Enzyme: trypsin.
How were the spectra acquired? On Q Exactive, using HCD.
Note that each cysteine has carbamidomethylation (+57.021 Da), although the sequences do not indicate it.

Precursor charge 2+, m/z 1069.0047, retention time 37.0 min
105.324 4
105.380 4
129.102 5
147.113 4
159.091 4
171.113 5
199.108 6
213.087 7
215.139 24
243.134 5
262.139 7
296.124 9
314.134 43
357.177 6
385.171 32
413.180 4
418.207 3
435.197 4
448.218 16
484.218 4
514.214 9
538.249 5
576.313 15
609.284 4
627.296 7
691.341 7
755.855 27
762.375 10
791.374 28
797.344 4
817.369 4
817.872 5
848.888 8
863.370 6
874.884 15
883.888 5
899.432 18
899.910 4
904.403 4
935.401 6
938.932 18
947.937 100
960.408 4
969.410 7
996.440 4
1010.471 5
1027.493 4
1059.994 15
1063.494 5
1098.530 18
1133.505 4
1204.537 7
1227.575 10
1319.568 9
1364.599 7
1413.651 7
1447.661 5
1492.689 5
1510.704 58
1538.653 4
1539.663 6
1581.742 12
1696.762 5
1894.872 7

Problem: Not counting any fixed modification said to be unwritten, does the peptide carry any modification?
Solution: No.

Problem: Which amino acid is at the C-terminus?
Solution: Lysine [K].

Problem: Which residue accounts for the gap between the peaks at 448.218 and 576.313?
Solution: Measured gap 128.095 versus residue mass 128.095: a match to lysine (K).

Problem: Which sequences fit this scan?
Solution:
- EIPTDAPWEAQHADKWDK - near certain

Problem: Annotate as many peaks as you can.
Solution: y1+ 147.113, y2+ 262.139, y3+ 448.218, y4+ 576.313, y5+ 691.341, y6+ 762.375, y7+ 899.432, y8+ 1027.493, y9+ 1098.530, y10+ 1227.575, y11+ 1413.651, y12+ 1510.704, y12++ 755.855, y13+ 1581.742, y13++ 791.374, y14+ 1696.762, y14++ 848.888, y16+ 1894.872, y16++ 947.937, b2+ 243.134, b6+ 627.296, y1-H2O+ 129.102, y8-NH3+ 1010.471, y12-H2O+ 1492.689, y16-H2O++ 938.932, b5-H2O+ 538.249, b6-H2O+ 609.284, a2+ 215.139, parent-H2O++ 1059.994, internal PT-CO 171.113, internal PT 199.108, internal PTD-H2O 296.124, internal PTD 314.134, internal PTDA 385.171, internal PWE 413.180, internal APWE 484.218, imm(W) 159.091

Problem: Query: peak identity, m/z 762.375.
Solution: The ion y6+ gives the peak at m/z 762.375; it corresponds to the last 6 residues (ADKWDK), charge 1+.

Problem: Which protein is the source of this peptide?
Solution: Amine oxidase [flavin-containing] A (MAOA, P21397), residues 137 to 154.

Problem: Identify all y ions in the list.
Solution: y1, y2, y3, y4, y5, y6, y7, y8, y9, y10, y11, y12, y13, y14 and y16.